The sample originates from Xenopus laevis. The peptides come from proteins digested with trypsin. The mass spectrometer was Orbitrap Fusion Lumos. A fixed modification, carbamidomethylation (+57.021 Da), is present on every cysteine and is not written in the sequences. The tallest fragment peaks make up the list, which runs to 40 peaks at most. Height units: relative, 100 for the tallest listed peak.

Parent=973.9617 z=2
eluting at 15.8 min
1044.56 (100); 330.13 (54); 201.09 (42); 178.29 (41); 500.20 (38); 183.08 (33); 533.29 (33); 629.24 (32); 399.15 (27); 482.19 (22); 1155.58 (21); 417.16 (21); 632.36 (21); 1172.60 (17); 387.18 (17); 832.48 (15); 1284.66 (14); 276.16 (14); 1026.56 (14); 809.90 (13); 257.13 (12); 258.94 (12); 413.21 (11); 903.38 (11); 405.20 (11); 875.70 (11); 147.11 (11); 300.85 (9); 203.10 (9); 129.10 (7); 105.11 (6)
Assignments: y1 147.11, y2 276.16, y3 405.20, y4 533.29, y5 632.36, y7 832.48, y9 1044.56, y10 1172.60, b2 201.09, b3 330.13, b4 417.16, y1-H2O 129.10, y3-H2O 387.18, y9-H2O 1026.56, y10-NH3 1155.58, b2-H2O 183.08, b4-H2O 399.15, b5-H2O 500.20, b6-H2O 629.24, QQ internal 257.13
Best candidate: [Acetyl]-SAESTEQQPDTVVKEEK
Estimated probability: 99%
Modifications: acetylation on the N-terminus
Elemental formula: C80H131N21O35
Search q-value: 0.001
Observed mass: 1945.909 Da